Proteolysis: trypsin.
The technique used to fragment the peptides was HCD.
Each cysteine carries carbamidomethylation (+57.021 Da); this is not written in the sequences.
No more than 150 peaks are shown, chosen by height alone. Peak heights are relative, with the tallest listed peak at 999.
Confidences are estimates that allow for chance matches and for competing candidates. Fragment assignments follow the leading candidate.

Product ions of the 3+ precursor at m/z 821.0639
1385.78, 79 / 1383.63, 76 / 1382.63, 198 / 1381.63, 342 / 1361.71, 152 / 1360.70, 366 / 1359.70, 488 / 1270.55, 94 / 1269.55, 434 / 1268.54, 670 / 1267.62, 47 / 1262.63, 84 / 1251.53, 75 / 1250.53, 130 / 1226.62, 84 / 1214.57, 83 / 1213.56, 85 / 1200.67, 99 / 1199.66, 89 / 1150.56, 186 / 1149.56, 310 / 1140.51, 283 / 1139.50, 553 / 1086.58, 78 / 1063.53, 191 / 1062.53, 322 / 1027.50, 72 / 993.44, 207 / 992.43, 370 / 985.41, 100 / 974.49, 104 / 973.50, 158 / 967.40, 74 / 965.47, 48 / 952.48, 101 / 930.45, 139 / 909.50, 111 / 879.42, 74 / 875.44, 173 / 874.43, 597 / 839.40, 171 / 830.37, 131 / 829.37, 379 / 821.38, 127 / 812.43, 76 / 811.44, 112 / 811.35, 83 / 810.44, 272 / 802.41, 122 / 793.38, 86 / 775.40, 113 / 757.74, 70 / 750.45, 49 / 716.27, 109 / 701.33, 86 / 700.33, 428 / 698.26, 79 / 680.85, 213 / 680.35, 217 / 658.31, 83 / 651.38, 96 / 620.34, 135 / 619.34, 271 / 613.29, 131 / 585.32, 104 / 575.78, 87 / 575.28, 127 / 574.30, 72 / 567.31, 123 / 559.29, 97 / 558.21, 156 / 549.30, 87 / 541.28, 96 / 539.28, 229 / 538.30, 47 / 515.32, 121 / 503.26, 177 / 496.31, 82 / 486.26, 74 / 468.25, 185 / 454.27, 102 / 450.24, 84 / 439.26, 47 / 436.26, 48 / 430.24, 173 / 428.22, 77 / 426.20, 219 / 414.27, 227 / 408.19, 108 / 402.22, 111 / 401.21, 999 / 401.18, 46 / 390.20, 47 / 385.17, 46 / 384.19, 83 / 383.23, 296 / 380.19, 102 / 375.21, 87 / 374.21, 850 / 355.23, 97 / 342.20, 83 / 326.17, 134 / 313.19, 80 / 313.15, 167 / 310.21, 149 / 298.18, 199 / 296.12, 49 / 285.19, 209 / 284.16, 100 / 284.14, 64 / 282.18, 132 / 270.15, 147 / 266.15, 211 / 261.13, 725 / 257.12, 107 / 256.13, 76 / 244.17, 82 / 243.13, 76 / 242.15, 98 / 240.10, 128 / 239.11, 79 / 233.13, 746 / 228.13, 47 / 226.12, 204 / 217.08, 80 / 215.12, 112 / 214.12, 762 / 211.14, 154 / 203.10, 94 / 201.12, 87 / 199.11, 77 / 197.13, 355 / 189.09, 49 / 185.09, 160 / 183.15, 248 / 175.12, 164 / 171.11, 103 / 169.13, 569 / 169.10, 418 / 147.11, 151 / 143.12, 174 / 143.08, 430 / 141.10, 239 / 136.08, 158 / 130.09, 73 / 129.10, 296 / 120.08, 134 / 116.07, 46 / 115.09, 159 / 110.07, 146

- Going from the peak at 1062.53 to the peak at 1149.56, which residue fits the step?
  The interval measures 87.03 and matches serine (S), residue mass 87.03.

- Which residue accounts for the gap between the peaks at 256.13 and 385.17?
  For a gap of 129.04, the match is glutamate (E), with residue mass 129.04.

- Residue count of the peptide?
  Residue count: 22.

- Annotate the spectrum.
  y1 = 147.11 | y3 = 430.24 | y4 = 559.29 | y6 = 802.41 | y7 = 965.47 | y8 = 1062.53 | y9 = 1149.56 | y9++ = 575.28 | y11 = 1359.70 | y11++ = 680.35 | b2 = 169.10 | b3 = 256.13 | b4 = 385.17 | b7 = 716.27 | y1-H2O = 129.10 | y1-NH3 = 130.09 | y4-H2O = 541.28 | b7-H2O = 698.26 | b8-H2O = 811.35 | b10-H2O = 985.41 | a2 = 141.10 | a3 = 228.13 | Imm-Y = 136.08 | y9++ 13C = 575.78 | y11++ 13C = 680.85 | y8 13C = 1063.53 | y9 13C = 1150.56 | y11 13C = 1360.70 | y11 13C2 = 1361.71

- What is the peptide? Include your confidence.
  APSEEDSLSSVPISPYKDEPWK, firm, 99%
Likely also present: M(+15.99)LIEFYESPDPER [z=2] - y1 = 175.12 | b2 = 261.13 | b3 = 374.21 | y3 = 401.21 | b4 = 503.26 | y5 = 613.29 | y6 = 700.33 | y7 = 829.37 | y8 = 992.43 | y9 = 1139.50 | y10 = 1268.54 | y11 = 1381.63